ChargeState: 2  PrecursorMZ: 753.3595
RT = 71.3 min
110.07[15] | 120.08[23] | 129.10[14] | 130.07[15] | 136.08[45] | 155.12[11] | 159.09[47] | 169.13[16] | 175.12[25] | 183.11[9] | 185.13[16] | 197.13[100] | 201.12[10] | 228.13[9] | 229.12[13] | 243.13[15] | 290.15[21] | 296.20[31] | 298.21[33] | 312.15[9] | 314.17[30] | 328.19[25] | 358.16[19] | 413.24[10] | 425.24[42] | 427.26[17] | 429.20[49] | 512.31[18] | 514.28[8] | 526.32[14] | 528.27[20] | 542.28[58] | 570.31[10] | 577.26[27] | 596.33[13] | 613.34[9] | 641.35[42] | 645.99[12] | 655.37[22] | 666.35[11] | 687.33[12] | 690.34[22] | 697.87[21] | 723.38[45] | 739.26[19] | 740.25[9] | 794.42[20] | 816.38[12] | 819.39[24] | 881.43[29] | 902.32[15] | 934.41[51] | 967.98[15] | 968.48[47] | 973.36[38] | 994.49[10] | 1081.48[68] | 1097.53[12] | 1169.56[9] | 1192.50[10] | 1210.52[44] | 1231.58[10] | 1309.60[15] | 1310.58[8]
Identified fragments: 175.12 -> y1+ +R; 290.15 -> y2+ +D; 577.26 -> y5+ +TAD; 690.34 -> y6+ +I; 819.39 -> y7+ +E; 934.41 -> y8+ +D; 1081.48 -> y9+ +F; 1210.52 -> y10+ +E; 1309.60 -> y11+ +V; 197.13 -> b2+ +(+26)-LG; 296.20 -> b3+ +V; 425.24 -> b4+ +E; 687.33 -> b6+ +FD; 816.38 -> b7+ +E; 169.13 -> a2+; 358.16 -> DEI internal; 120.08 -> imm. F
Proposed sequence: (+26)-LGVEFDEITADDR (probable, 85%)
Mods: an acetaldehyde adduct on the N-terminus | Mass error: -0.1 ppm | Intensity explained: 37% | Bond coverage: 9 of 12 | Organism: Mus musculus | Observed mass: 1504.704 Da

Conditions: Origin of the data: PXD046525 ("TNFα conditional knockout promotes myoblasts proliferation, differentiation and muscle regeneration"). Sample from Mus musculus. Conditions of this sample: material: primary myoblasts; genotype: floxed control (Tnf flox); time: 2 days differentiation; extract: cytoplasmic protein fraction. Protein digestion was performed with trypsin. For these measurements the instrument was Orbitrap Exploris 480 and fragmentation was done by HCD.